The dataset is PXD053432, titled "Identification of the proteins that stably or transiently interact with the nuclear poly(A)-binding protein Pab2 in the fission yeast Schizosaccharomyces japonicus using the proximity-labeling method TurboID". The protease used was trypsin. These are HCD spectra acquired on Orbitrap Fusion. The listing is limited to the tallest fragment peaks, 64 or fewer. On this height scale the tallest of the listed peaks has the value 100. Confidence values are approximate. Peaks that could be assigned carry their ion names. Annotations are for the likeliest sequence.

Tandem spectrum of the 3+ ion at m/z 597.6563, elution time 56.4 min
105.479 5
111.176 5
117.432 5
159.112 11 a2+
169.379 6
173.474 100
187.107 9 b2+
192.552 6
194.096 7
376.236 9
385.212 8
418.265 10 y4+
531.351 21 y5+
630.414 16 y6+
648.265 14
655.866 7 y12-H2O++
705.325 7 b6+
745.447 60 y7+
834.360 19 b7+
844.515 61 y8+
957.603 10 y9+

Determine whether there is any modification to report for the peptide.
The answer is no.

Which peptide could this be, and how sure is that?
SVFEQNEIVDVIGITK
Confidence in the match: confident, 99%

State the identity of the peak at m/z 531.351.
m/z: 531.351 | Ion: y5+ | Description: the last 5 residues (IGITK), charge 1+

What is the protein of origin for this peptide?
SP-L1 (rpl302, B6K0Q3), residues 207 to 222 (other genes whose proteins hold it: 1).